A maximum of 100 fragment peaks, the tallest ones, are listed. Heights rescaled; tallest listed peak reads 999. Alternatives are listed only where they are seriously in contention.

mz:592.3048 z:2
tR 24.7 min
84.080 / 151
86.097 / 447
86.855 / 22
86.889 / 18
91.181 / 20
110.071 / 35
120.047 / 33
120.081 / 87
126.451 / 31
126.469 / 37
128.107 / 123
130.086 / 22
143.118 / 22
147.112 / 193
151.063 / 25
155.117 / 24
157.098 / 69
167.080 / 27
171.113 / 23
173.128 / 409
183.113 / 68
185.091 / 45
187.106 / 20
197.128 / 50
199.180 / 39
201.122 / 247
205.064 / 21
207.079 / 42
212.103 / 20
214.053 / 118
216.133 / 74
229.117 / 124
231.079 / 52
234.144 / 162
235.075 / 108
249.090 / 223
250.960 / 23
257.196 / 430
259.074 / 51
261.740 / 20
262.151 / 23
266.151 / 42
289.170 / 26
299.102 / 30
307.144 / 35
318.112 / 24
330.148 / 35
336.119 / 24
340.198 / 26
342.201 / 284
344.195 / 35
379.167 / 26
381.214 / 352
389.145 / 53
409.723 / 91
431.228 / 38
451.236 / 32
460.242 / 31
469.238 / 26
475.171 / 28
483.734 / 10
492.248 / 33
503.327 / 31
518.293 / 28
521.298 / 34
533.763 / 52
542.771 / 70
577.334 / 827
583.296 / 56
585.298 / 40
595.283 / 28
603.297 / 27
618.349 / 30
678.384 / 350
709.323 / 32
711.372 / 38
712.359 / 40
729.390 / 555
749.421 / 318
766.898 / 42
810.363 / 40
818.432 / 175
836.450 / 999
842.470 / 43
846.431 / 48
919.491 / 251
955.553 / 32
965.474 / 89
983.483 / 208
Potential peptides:
#1 VTM(ox)SATPVFSK [very strong, 99%]
Chemical formula: C52H86N12O17S
Precursor mass error: -0.3 ppm
Explained intensity: 62%
Bond coverage: 9 of 10
From protein: Uncharacterized protein (SMACR_08484, A0A8S9A3U1)
Residues: 37-47
Taxon: Sordaria macrospora
Termini: one end was not made by the enzyme
Peak annotations: 84.08 (K-NH3 immonium), 120.08 (F immonium), 130.09 (y1-NH3+), 147.11 (y1+), 173.13 (a2+), 183.11 (b2-H2O+), 197.13 (internal-PV), 201.12 (b2+), 207.08 (internal-M(ox)S-CO), 216.13 (y2-H2O+), 231.08 (internal-TM(ox)-H2O), 234.14 (y2+), 235.08 (internal-M(ox)S), 249.09 (internal-TM(ox)), 289.17 (y5++), 330.15 (b3-H2O+), 344.20 (internal-PVF), 381.21 (y3+), 409.72 (y8-H2O++), 431.23 (internal-PVFS), 483.73 (y9-NH3++), 492.25 (y9++), 533.76 (y10-H2O++), 542.77 (y10++), 577.33 (y5+), 583.30 (parent-H2O++), 678.38 (y6+), 749.42 (y7+), 818.43 (y8-H2O+), 836.45 (y8+), 919.49 (y9-CH4SO+), 965.47 (y9-H2O+), 983.48 (y9+)

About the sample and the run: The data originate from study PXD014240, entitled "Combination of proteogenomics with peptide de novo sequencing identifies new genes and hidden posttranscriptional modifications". The sample comes from Sordaria macrospora. Experimental condition: strain: R19027 (wild type); genotype: wild type; genome: PRJNA391581; material: mycelium; time: 7 days; medium: BMM liquid medium; method: trypsin digestion, pH 8. Proteins were cut into peptides with trypsin.